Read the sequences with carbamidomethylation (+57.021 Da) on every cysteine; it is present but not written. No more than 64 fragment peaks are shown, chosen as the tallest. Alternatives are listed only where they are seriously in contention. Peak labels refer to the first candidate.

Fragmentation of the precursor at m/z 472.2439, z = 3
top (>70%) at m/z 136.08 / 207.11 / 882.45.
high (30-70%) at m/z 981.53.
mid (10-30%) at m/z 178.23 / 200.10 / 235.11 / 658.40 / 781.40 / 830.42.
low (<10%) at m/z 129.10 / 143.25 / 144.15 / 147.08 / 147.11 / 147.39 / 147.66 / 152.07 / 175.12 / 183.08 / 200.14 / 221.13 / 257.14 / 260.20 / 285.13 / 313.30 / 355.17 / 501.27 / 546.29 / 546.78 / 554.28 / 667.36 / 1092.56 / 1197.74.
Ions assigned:
136.08,Y immonium
175.12,y(1)
200.10,AQ internal
207.11,a(2)
235.11,b(2)
546.29,y(9)-H2O²⁺
546.78,y(9)-NH3²⁺
554.28,y(4)
667.36,y(5)
781.40,y(6)
882.45,y(7)
981.53,y(8)
1092.56,y(9)-NH3
Match: AYAQVTNLNQHR, 0.99
PTMs: none
Error: -1.0 ppm
Neutral mass: 1413.710 Da
Stretches of unproven order: A1-Y2, A3-Q4, N9-H11

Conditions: The study covers Spodoptera frugiperda and Trichoplusia ni. Recorded for this sample: strain: High Five; material: cells; extract: tryptic peptides, high pH reversed-phase prefractionated; method: MaxQuant Andromeda peak list, HCD FTMS. The enzyme used for digestion was trypsin. The peak lists were processed by MaxQuant, which moves fragments of known charge to their 1+ m/z.